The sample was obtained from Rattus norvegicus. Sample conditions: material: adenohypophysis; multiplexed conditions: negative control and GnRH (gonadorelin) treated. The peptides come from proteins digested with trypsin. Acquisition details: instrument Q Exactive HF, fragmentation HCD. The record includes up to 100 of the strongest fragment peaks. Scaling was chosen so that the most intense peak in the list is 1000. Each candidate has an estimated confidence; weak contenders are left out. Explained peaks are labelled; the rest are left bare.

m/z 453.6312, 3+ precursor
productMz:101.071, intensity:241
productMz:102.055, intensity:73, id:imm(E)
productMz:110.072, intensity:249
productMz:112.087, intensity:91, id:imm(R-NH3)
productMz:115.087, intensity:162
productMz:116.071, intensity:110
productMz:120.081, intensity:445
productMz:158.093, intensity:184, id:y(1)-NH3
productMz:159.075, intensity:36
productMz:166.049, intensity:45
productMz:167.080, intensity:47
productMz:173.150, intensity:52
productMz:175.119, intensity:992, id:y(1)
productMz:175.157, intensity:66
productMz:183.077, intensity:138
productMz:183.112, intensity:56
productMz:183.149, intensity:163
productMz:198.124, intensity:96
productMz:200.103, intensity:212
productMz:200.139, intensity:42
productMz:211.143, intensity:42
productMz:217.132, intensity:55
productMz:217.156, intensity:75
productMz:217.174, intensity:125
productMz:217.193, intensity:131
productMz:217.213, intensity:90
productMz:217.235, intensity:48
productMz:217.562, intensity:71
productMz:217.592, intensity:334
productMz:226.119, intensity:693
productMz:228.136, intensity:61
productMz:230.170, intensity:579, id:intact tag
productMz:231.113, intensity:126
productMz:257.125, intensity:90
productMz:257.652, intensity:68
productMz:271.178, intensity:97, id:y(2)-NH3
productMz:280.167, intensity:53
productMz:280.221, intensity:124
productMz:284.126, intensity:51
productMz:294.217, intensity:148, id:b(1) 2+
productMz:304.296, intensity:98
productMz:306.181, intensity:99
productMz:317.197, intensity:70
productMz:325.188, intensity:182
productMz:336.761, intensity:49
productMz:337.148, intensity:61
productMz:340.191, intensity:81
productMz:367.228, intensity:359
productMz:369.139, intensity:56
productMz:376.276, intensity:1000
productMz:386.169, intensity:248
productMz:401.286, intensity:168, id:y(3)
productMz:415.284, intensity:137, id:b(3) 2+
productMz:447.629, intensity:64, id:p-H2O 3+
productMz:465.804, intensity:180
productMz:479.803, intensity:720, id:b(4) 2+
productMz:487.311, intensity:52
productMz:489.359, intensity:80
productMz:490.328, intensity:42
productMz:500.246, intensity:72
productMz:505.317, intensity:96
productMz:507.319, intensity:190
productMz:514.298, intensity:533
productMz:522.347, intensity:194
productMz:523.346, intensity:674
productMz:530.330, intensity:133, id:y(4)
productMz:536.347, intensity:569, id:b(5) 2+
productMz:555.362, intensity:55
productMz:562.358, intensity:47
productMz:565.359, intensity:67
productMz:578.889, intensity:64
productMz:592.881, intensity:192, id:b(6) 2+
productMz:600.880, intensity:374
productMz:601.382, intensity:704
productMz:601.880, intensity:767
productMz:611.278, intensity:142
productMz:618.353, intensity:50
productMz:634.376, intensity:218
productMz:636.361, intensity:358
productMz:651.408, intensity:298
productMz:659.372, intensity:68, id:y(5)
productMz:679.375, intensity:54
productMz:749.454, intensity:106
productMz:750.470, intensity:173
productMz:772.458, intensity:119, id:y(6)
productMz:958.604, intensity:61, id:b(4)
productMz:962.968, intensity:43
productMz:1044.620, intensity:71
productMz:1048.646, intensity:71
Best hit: [+229.1629]-K[+229.1629]LEELIR - about even; else [+229.1629]-K[+229.1629]LEEIIR - less likely; else [+229.1629]-K[+229.1629]LEEILR - less likely
Leucine and isoleucine cannot be told apart here.
Precursor neutral mass: 1357.872 Da